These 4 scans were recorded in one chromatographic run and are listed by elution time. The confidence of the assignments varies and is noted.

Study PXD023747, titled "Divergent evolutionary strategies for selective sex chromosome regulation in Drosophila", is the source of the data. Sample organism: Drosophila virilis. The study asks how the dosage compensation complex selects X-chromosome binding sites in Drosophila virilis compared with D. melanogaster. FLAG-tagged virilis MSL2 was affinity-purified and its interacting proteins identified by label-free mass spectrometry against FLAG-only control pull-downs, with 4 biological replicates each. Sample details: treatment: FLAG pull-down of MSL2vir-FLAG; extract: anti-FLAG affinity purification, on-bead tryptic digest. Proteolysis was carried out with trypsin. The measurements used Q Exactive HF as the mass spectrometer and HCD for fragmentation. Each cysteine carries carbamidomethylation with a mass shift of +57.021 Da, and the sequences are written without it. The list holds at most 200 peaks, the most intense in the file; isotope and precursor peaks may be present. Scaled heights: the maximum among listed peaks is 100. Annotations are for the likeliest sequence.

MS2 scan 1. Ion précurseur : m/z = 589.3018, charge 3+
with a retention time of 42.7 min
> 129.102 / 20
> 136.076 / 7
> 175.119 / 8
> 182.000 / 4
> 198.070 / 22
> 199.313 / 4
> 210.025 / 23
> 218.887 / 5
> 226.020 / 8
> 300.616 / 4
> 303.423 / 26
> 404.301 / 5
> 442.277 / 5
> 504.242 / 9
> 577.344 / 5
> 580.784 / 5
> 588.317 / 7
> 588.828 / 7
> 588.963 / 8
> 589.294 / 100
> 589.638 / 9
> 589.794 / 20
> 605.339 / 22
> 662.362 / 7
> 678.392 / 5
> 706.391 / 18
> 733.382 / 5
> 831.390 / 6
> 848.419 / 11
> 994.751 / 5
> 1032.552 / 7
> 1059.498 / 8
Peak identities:
y1 +R: 175.119
y4 +EAE: 504.242
y6 +TK: 733.382
y7 +D: 848.419
y9 +PN: 1059.498
y10^2 +T: 580.784
b4: 442.277
b5 +Y: 605.339
b6 +T: 706.391
y7-17: 831.390
a5: 577.344
a6: 678.392
prec^3: 588.963
immonium Y: 136.076
prec^3 isotope: 589.294
Suggested sequence: RTIAYTPNDTKEAER at M+1
Certainty: very high
Formula: C74H121N23O27; Calculated monoisotopic mass: 1763.8802 Da; Precursor neutral mass: 1764.884 Da (M+1 peak); Order not shown by the fragments: R1-A4, P7-N8, T10-K11, E12-E14

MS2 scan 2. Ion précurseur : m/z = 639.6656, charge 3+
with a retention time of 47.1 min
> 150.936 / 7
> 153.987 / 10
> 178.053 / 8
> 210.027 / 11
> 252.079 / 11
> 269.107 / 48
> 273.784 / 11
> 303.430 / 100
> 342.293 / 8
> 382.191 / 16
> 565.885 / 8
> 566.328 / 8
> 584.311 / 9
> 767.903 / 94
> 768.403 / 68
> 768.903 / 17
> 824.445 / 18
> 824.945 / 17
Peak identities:
y13^2: 767.903
y14^2 +I: 824.445
b2 +MH: 269.107
b3 +I: 382.191
y13^2 isotope: 768.403
y13^2 2nd isotope: 768.903
y14^2 isotope: 824.945
Suggested sequence: MHIPYREEKNLTGTAR at M+1
Certainty: low
Precursor neutral mass: 1915.975 Da (M+1 peak)

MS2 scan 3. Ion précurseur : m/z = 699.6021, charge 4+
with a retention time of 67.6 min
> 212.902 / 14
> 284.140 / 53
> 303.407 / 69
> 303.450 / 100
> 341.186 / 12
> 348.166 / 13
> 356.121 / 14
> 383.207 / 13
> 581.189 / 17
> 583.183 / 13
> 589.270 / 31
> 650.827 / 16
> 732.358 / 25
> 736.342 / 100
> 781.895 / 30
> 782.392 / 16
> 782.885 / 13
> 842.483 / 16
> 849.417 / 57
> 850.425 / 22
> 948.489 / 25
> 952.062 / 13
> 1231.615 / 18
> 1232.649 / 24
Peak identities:
y5: 589.270
y6 +F: 736.342
y7 +I: 849.417
y8 +V: 948.489
y10 +PW: 1231.615
b7: 842.483
b11^2: 650.827
b12^2 +Y: 732.358
b13^2 +V: 781.895
internal PW: 284.140
internal VPW: 383.207
b13^2 isotope: 782.392
y7 isotope: 850.425
Suggested sequence: KRIDIDTVDDEYVPWVIFNENGR at M+2
Certainty: high
Formula: C125H189N33O40; Calculated monoisotopic mass: 2792.3770 Da; Precursor neutral mass: 2794.379 Da (M+2 peak); Order not shown by the fragments: K1-T7, V8-E11, P14-W15, N19-R23

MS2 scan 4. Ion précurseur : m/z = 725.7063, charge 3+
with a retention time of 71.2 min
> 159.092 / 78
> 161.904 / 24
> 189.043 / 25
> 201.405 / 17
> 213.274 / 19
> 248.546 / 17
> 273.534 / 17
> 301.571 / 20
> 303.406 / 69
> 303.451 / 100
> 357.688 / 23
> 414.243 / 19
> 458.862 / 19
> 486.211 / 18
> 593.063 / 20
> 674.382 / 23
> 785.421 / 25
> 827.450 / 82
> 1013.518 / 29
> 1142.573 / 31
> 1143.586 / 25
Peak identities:
y6: 674.382
b6^2: 357.688
b7 +L: 827.450
b8 +W: 1013.518
b9 +E: 1142.573
y7-17: 785.421
immonium W: 159.092
b9 isotope: 1143.586
Suggested sequence: LREMSPLWEMVQEGIDIK at M+1
Certainty: high
Formula: C96H156N24O29S2; Calculated monoisotopic mass: 2173.0911 Da; Precursor neutral mass: 2174.097 Da (M+1 peak); Order not shown by the fragments: L1-P6, M10-Q12, E13-K18